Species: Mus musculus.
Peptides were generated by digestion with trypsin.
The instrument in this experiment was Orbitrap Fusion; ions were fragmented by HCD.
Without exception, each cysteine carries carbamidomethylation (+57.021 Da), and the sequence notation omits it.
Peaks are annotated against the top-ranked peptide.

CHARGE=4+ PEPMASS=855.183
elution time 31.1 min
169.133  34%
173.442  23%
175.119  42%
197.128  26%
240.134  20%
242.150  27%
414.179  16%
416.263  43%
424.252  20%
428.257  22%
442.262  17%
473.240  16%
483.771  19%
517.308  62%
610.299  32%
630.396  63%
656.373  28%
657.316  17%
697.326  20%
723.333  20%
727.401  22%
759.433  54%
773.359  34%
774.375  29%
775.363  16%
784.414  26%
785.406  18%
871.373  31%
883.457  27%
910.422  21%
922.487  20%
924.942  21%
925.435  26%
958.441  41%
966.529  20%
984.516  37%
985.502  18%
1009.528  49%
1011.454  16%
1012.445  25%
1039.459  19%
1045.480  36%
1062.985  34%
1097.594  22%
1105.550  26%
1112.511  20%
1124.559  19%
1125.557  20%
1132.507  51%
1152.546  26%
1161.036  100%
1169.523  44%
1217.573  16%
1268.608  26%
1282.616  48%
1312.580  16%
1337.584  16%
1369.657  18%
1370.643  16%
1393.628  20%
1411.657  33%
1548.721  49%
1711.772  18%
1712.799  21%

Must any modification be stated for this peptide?
No, none.

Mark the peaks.
1161.036 y20 2+, 630.396 y6, 517.308 y5, 759.433 y7, 1548.721 y14, 1009.528 y9, 1282.616 y12, 416.263 y4, 175.119 y1, 169.133 PV-CO internal, 1062.985 y18 2+, 773.359 PVFEHY internal, 1411.657 y13, 610.299 PVFEH internal, 774.375 y20 3+, 656.373 b6, 242.150 GLA internal, 197.128 PV internal, 1152.546 y20-NH3 2+, 727.401 b7, 924.942 y16 2+, 966.529 b10-H2O, 1112.511 y19 2+, 697.326 y13-H2O 2+, 1125.557 y10 isotope, 922.487 y8, 483.771 b10-H2O 2+, 1124.559 y10, 1711.772 y15, 442.262 b9 2+, 1217.573 y21 2+, 473.240 PVFE internal, 414.179 FEH internal

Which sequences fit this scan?
#1 AKKDNVAGVTLPVFEHYHEGTDSYELTGLAR (0.99)